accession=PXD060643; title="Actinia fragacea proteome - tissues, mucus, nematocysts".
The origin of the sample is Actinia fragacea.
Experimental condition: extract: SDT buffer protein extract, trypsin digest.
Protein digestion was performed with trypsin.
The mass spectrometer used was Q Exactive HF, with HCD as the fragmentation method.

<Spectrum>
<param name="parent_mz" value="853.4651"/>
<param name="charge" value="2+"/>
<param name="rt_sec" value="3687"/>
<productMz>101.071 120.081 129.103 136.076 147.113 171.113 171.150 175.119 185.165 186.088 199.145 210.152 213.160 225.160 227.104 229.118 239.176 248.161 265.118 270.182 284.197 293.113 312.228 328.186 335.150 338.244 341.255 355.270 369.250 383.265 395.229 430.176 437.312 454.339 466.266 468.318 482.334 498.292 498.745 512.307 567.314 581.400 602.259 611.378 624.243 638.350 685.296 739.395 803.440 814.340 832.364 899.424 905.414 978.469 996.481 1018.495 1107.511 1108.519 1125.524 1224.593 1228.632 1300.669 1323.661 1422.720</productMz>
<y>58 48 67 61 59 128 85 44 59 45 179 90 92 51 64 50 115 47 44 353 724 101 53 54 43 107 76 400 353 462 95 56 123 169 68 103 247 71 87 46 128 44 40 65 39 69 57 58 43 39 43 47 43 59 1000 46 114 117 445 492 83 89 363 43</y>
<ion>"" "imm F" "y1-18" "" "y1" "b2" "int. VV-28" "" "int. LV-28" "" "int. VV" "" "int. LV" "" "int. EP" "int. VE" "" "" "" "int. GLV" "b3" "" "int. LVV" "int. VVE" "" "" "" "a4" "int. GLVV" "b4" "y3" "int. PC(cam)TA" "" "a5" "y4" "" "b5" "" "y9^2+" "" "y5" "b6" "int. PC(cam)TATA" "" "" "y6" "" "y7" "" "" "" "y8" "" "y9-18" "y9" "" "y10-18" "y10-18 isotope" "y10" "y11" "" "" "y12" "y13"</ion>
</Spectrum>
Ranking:
1. LGLVVVEPC(cam)TATATFK: very strong
Elemental formula: C77H128N18O23S
Share of listed intensity explained: 80%
Source protein: Uncharacterized protein ZK1073.1-like (LOC116302426, A0A6P8IKT5)
Location: 141-156
Termini: one end was not made by the enzyme